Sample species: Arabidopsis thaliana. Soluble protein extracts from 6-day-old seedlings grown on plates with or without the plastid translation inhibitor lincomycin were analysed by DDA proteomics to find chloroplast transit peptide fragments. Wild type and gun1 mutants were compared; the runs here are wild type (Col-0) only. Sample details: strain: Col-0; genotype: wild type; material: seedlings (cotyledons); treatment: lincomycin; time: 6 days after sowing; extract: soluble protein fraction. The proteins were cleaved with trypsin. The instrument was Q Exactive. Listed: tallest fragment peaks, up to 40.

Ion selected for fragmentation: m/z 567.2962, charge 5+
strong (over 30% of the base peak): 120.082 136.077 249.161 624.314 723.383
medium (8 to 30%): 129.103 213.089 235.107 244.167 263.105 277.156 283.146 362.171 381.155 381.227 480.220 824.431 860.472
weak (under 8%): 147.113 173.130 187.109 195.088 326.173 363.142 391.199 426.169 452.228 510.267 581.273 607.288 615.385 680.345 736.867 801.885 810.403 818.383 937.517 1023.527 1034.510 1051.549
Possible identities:
* LYFDVVGHYSKPDIFNLTVNEHPK: 90%
Mods: none
Matched intensity: 81%
Precursor neutral mass: 2831.445 Da
What each peak is: [(136.077, "immonium Y"), (249.161, "a2"), (120.082, "immonium F"), (624.314, "y5"), (723.383, "y6"), (824.431, "y7"), (244.167, "y2"), (277.156, "b2"), (263.105, "int FD"), (235.107, "int FD-CO"), (129.103, "y1-H2O"), (381.155, "int NEH"), (213.089, "int PD"), (480.220, "int VNEH"), (381.227, "y3"), (362.171, "int FDV"), (326.173, "int PDI"), (937.517, "y8"), (510.267, "y4"), (607.288, "y5-NH3"), (363.142, "int NEH-H2O"), (147.113, "y1"), (426.169, "int YFD"), (195.088, "int GH")]